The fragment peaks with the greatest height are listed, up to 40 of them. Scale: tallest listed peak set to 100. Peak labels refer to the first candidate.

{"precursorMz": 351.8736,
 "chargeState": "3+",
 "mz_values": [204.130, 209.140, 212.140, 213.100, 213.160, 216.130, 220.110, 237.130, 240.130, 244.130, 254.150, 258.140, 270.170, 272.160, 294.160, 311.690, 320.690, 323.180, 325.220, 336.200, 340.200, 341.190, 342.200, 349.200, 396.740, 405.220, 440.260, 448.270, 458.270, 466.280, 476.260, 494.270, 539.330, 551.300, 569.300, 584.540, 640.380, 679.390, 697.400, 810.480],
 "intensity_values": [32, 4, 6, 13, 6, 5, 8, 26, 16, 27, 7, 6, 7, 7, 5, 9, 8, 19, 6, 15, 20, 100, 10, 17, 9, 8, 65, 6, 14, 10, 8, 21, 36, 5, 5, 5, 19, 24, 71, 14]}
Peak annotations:
341.190  y3
440.260  y4
539.330  y5
270.170  y5²⁺
640.380  y6
320.690  y6²⁺
697.400  y7
349.200  y7²⁺
810.480  y8
244.130  b3
323.180  y3-H2O
311.690  y6-H2O²⁺
679.390  y7-H2O
340.200  y7-H2O²⁺
396.740  y8-H2O²⁺
216.130  a3
213.160  int VL
254.150  int LGT-H2O
272.160  int LGT
336.200  int VVH
Suggested sequence: SGVLGTVVHGK
Match probability: 0.99
PTMs: none
Chemical formula: C46H80N14O14
Intensity explained: 69%
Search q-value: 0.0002
Peptide ends: one end was not made by the enzyme

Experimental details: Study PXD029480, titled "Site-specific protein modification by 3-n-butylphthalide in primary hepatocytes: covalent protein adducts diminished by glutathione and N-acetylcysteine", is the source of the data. organism=Rattus norvegicus. The digestion used trypsin. Instrument for these spectra: Q Exactive HF-X.